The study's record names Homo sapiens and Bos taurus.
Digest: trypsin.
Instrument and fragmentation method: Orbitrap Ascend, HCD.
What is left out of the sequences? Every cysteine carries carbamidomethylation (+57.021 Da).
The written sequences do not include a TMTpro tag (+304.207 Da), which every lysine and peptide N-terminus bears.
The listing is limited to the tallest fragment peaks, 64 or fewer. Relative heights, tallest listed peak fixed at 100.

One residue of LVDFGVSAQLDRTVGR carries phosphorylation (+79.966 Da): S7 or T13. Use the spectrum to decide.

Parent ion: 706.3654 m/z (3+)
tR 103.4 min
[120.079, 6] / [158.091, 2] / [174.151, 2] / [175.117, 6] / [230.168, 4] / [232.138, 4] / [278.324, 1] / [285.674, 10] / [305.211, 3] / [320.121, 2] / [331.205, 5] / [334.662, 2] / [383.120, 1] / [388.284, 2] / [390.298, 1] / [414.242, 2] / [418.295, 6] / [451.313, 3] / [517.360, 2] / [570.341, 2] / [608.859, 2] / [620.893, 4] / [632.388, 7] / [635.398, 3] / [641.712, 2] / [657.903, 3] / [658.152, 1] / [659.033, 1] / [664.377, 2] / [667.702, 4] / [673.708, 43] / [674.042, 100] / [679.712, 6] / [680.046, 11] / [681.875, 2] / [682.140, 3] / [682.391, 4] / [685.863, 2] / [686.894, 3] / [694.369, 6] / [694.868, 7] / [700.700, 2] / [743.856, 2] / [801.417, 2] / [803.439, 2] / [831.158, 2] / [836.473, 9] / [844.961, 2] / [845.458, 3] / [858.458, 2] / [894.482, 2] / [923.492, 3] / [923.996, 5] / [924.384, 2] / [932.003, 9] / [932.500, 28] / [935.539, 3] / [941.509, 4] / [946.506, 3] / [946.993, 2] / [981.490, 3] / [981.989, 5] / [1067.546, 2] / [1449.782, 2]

The modified site is T13, giving LVDFGVSAQLDRT(ph)VGR. T13 fits y5(2+) at 334.662, b12(2+) at 803.439 and b11 at 1449.782; the alternative, S7, fails to.

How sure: almost certain, 99%
Identified fragments: 120.08 (immonium F), 158.09 (y1-17), 175.12 (y1), 232.14 (y2), 285.67 (y5-98(2+)), 305.21 (tag ion), 320.12 (internal-DFG), 331.21 (y3), 334.66 (y5(2+)), 390.30 (a1), 414.24 (y4-98), 418.30 (b1), 517.36 (b2), 570.34 (y5-98), 632.39 (b3), 673.71 (p-98(3+)), 674.04 (p-98(3+)+i), 694.37 (y13-98(2+)), 694.87 (y13-98(2+)+i), 700.70 (p-17(3+)), 801.42 (y15-98(2+)), 803.44 (b12(2+)), 836.47 (b5), 844.96 (b13-98(2+)), 845.46 (b13-98(2+)+i), 894.48 (b14-98(2+)), 935.54 (b6), 1449.78 (b11)